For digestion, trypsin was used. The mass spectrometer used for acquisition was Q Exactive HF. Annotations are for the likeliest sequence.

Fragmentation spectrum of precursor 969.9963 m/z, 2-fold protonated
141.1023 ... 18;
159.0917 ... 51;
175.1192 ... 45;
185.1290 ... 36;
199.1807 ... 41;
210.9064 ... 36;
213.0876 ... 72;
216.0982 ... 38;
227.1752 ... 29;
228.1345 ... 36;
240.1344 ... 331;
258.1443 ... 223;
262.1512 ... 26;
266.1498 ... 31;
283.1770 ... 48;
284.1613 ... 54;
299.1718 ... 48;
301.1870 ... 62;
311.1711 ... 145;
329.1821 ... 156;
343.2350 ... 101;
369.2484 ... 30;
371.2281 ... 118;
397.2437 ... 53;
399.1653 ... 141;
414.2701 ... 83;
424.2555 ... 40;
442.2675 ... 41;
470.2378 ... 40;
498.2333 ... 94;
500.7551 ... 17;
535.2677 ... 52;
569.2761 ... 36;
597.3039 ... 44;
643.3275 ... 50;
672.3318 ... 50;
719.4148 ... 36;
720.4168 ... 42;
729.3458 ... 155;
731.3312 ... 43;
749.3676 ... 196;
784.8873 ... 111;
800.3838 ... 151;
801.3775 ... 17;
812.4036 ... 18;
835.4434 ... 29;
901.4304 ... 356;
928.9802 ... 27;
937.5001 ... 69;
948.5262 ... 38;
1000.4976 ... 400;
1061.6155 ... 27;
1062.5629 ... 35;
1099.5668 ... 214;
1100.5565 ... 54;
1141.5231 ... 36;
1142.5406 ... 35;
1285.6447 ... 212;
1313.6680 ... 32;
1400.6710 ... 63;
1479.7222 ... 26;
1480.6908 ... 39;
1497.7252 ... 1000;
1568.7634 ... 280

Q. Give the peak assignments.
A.
- 175.1192: y1+
- 262.1512: y2+
- 535.2677: y4+
- 672.3318: y5+
- 729.3458: y6+
- 800.3838: y7+
- 901.4304: y8+
- 1000.4976: y9+
- 500.7551: y9++
- 1099.5668: y10+
- 1285.6447: y11+
- 643.3275: y11++
- 1400.6710: y12+
- 1497.7252: y13+
- 749.3676: y13++
- 1568.7634: y14+
- 784.8873: y14++
- 258.1443: b3+
- 371.2281: b4+
- 442.2675: b5+
- 1479.7222: y13-H2O+
- 1480.6908: y13-NH3+
- 240.1344: b3-H2O+
- 424.2555: b5-H2O+
- 343.2350: a4+
- 414.2701: a5+
- 185.1290: int(IA)
- 199.1807: int(LI-CO)
- 213.0876: int(PD)
- 227.1752: int(LI)
- 329.1821: int(VTAG)
- 399.1653: int(PDW)
- 498.2333: int(PDWV)
- 597.3039: int(PDWVV)
- 159.0917: Imm-W

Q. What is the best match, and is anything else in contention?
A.
1. GSLIAPDWVVTAGHC[+57.0215]ISR, 99%

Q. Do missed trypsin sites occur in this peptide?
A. None.

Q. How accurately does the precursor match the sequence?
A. m/z calculated: 969.9964. Resulting error: -0.1 ppm.